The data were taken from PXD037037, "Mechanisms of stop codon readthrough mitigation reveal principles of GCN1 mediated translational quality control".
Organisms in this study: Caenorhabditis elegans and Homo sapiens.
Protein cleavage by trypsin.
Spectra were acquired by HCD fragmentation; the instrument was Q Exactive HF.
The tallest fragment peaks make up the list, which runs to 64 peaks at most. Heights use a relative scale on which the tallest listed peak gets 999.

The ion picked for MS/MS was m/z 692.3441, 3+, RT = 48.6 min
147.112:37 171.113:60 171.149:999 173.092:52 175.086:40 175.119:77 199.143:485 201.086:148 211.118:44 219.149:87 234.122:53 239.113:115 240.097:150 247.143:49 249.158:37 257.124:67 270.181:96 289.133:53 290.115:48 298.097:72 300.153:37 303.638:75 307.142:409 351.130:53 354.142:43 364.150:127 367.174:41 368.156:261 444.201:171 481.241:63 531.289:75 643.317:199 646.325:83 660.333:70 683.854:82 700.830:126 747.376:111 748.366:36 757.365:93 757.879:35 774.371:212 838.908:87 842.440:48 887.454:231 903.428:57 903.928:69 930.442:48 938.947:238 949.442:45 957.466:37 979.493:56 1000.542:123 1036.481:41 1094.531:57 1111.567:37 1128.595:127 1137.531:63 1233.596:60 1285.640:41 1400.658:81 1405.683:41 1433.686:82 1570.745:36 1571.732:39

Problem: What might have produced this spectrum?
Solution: VVAEYLN(+0.98)GAVREESIHC(+57.02)K, 99%

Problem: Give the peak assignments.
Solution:
- 147.112: y1
- 171.113: internal VA
- 171.149: a2
- 173.092: internal AE-CO
- 199.143: b2
- 201.086: internal AE
- 270.181: b3
- 289.133: y2-H2O
- 290.115: y2-NH3
- 298.097: internal HC(+57.02)
- 300.153: internal VAE
- 307.142: y2
- 364.150: internal AEY
- 444.201: y3
- 643.317: y11^2+
- 700.830: y12^2+
- 748.366: y13-H2O^2+
- 757.365: y13^2+
- 838.908: y14^2+
- 903.428: y15^2+
- 903.928: y15^2+ 13C
- 938.947: y16^2+
- 1400.658: y12

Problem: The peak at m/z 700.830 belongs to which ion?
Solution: Ion: y12^2+. m/z: 700.830. Corresponds to the last 12 residues (NGAVREESIHCK), charge 2+.